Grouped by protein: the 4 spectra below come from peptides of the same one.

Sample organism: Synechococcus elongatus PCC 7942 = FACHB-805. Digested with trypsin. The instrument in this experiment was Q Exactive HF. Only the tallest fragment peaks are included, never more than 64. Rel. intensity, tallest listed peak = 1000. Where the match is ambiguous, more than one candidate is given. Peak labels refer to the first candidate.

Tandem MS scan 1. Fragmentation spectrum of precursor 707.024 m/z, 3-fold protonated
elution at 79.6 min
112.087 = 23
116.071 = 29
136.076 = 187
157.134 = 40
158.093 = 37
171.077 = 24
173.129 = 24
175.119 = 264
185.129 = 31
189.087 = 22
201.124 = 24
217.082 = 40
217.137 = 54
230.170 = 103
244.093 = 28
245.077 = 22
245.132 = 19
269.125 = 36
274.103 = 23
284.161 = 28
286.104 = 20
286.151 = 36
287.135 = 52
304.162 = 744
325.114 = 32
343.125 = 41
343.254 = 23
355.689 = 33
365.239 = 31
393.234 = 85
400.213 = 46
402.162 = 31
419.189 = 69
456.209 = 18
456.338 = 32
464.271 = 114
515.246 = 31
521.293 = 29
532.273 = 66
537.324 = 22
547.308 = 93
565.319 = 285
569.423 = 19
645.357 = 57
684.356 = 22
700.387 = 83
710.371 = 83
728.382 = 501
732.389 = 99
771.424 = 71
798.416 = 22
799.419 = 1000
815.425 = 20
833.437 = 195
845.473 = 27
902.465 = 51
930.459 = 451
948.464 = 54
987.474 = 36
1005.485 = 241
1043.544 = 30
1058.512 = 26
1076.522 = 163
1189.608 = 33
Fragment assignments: [(175.119, "y1"), (304.162, "y2"), (419.189, "y3"), (532.273, "y4"), (645.357, "y5"), (732.389, "y6"), (833.437, "y7"), (948.464, "y8"), (1005.485, "y9"), (1076.522, "y10"), (1189.608, "y11"), (393.234, "b1"), (464.271, "b2"), (565.319, "b3"), (728.382, "b4"), (799.419, "b5"), (930.459, "b6"), (1043.544, "b7"), (158.093, "y1-NH3"), (286.151, "y2-H2O"), (287.135, "y2-NH3"), (402.162, "y3-NH3"), (515.246, "y4-NH3"), (815.425, "y7-H2O"), (987.474, "y9-H2O"), (1058.512, "y10-H2O"), (547.308, "b3-H2O"), (710.371, "b4-H2O"), (365.239, "a1"), (537.324, "a3"), (700.387, "a4"), (771.424, "a5"), (902.465, "a6"), (157.134, "internal LA-CO"), (171.077, "internal TS-H2O"), (173.129, "internal SI-CO"), (185.129, "internal LA"), (189.087, "internal TS"), (201.124, "internal SI"), (217.082, "internal DT"), (217.137, "internal ML-CO"), (244.093, "internal AGD"), (245.077, "internal DE"), (245.132, "internal ML"), (274.103, "internal GDT"), (112.087, "Imm-R-NH3"), (136.076, "Imm-Y"), (230.170, "cleaved tag")]
Peptide call: [TMT6plex]-YATYAMLAGDTSILDER
Assignment confidence: 0.99

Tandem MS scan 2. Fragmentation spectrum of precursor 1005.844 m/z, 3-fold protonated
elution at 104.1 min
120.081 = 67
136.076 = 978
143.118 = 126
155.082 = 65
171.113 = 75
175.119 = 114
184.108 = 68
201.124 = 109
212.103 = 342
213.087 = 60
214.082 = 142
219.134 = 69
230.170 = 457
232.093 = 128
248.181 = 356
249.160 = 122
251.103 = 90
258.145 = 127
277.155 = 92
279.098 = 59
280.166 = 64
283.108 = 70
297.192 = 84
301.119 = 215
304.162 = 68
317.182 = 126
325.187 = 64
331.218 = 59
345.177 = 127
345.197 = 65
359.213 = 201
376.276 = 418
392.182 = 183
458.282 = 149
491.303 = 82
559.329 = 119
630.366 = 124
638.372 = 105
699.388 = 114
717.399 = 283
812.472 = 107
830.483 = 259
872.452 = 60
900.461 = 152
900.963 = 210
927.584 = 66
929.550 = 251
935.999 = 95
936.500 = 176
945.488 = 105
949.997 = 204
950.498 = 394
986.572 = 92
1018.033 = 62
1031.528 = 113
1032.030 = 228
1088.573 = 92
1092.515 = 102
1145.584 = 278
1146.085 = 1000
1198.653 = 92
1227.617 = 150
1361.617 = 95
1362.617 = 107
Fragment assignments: [(219.134, "y2"), (359.213, "b1"), (458.282, "b2"), (559.329, "b3"), (630.366, "b4"), (717.399, "b5"), (830.483, "b6"), (929.550, "b7"), (986.572, "b8"), (1198.653, "b10"), (900.461, "b16²⁺"), (949.997, "b17²⁺"), (1031.528, "b18²⁺"), (1145.584, "b20²⁺"), (201.124, "y2-H2O"), (258.145, "y3-H2O"), (345.177, "y4-H2O"), (699.388, "b5-H2O"), (812.472, "b6-H2O"), (331.218, "a1"), (214.082, "internal SSG-H2O"), (232.093, "internal SSG"), (392.182, "internal YLD"), (136.076, "Imm-Y"), (230.170, "cleaved tag"), (900.963, "b16²⁺ M+1"), (950.498, "b17²⁺ M+1"), (1032.030, "b18²⁺ M+1")]
Peptide call: [TMT6plex]-EVTASLVGPDAGREMGVYLDYISSGLS
Assignment confidence: 0.99

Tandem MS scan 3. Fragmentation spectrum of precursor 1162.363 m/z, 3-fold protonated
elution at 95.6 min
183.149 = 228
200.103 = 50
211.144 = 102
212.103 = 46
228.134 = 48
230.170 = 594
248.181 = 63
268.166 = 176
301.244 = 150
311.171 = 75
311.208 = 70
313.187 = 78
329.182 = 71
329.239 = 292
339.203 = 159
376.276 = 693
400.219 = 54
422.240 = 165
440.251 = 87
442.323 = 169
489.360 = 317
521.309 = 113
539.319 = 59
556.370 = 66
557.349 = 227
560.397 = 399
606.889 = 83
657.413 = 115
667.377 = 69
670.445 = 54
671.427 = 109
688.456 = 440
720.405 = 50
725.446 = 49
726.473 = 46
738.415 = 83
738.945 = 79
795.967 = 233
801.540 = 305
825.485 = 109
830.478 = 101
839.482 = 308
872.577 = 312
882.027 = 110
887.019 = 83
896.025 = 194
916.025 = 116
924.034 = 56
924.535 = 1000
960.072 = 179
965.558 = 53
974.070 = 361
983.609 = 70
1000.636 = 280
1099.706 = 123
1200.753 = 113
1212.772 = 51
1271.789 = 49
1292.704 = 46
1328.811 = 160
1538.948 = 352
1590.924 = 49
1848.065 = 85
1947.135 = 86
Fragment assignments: [(376.276, "y1"), (489.360, "y2"), (560.397, "y3"), (688.456, "y4"), (801.540, "y5"), (872.577, "y6"), (1000.636, "y7"), (1099.706, "y8"), (1200.753, "y9"), (1271.789, "y10"), (1328.811, "y11"), (1538.948, "y13"), (329.239, "b1"), (442.323, "b2"), (556.370, "b3"), (726.473, "b5"), (1212.772, "b7"), (606.889, "b7²⁺"), (657.413, "b8²⁺"), (738.945, "b9²⁺"), (1590.924, "b10"), (795.967, "b10²⁺"), (839.482, "b11²⁺"), (896.025, "b12²⁺"), (1848.065, "b13"), (924.535, "b13²⁺"), (1947.135, "b14"), (974.070, "b14²⁺"), (670.445, "y4-H2O"), (671.427, "y4-NH3"), (983.609, "y7-NH3"), (830.478, "b11-H2O²⁺"), (887.019, "b12-H2O²⁺"), (916.025, "b13-NH3²⁺"), (965.558, "b14-NH3²⁺"), (301.244, "a1"), (183.149, "internal PI-CO"), (200.103, "internal QA"), (211.144, "internal PI"), (228.134, "internal LN"), (268.166, "internal PIG"), (311.171, "internal TVQ-H2O"), (313.187, "internal QAI"), (329.182, "internal TVQ"), (339.203, "internal PIGA"), (400.219, "internal ATVQ"), (440.251, "internal PIGAT"), (539.319, "internal PIGATV"), (230.170, "cleaved tag")]
Peptide call: [TMT6plex]-VLNGLK[TMT6plex]ETYNSLGVPIGATVQAIQAIK[TMT6plex]
Assignment confidence: 0.99

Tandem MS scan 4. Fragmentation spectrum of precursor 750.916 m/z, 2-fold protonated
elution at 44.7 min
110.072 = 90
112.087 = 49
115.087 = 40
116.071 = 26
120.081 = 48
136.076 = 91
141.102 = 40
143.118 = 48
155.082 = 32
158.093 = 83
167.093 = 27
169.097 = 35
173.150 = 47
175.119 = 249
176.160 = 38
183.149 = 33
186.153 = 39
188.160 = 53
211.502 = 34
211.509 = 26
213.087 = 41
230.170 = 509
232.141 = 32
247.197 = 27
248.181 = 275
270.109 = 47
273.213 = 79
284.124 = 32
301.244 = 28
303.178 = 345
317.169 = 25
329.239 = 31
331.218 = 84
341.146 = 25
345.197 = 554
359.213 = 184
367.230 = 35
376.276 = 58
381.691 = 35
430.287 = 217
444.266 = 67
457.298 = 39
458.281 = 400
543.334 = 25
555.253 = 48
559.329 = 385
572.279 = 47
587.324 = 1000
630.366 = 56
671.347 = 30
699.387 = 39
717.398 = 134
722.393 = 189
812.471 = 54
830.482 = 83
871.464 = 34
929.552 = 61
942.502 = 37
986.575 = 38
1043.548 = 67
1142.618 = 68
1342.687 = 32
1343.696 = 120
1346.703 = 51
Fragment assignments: [(175.119, "y1"), (232.141, "y2"), (303.178, "y3"), (572.279, "y6"), (671.347, "y7"), (871.464, "y9"), (942.502, "y10"), (1043.548, "y11"), (1142.618, "y12"), (359.213, "b1"), (458.281, "b2"), (559.329, "b3"), (630.366, "b4"), (717.398, "b5"), (830.482, "b6"), (929.552, "b7"), (986.575, "b8"), (158.093, "y1-NH3"), (555.253, "y6-NH3"), (699.387, "b5-H2O"), (812.471, "b6-H2O"), (331.218, "a1"), (430.287, "a2"), (155.082, "internal GP"), (213.087, "internal PD"), (270.109, "internal GPD"), (284.124, "internal PDA"), (341.146, "internal GPDA"), (112.087, "Imm-R-NH3"), (230.170, "cleaved tag")]
Peptide call: [TMT6plex]-EVTASLVGPDAGR
Assignment confidence: 0.99

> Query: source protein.
Allophycocyanin beta chain (apcB, P06113, Synechococcus sp.).

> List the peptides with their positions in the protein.
YATYAMLAGDTSILDER (91-107), VLNGLKETYNSLGVPIGATVQAIQAIK (108-134), EVTASLVGPDAGR (135-147), EVTASLVGPDAGREMGVYLDYISSGLS (135-161).

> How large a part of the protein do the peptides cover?
That is 71 of 161 residues, so 44%.